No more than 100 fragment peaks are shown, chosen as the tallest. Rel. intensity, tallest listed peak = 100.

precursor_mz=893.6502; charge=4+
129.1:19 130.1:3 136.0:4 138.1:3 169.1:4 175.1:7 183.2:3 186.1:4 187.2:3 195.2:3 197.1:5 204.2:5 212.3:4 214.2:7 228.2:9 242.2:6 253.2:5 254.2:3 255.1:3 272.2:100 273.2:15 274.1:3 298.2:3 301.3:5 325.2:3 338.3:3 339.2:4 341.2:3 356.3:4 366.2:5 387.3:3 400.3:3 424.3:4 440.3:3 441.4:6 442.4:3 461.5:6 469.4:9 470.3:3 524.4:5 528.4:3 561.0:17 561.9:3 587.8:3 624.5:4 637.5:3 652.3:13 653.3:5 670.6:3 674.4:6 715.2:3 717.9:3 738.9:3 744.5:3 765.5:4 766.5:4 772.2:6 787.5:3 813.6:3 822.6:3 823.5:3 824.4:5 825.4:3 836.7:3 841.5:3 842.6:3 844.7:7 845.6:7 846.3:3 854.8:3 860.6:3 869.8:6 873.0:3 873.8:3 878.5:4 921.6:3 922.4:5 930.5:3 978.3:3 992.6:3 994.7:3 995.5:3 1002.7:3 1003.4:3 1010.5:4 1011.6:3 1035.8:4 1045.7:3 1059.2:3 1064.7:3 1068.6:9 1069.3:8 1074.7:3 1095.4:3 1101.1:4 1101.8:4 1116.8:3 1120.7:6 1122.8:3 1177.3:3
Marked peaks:
175.1,y1
272.2,y2
387.3,y3
766.5,y6
1010.5,y8
228.2,b2
356.3,b3
469.4,b4
1120.7,b10
561.0,b10++
873.0,b16++
338.3,b3-H2O
339.2,b3-NH3
1068.6,b28-H3PO4+++
136.0,imm Y
470.3,b4 13C
Rank 1: KVQIPVSRPDPEPVSDNEEDS[Phospho]YDEEIHDPR [0.70] or KVQIPVSRPDPEPVSDNEEDSY[Phospho]DEEIHDPR [0.25]
Positional isomers that this scan does not fully resolve.
Organism: Homo sapiens

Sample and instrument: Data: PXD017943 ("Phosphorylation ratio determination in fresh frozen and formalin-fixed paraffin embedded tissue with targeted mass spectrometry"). Source organism: Homo sapiens. The data come from Orbitrap Fusion Lumos. Fragment m/z values are accurate only to about 0.5.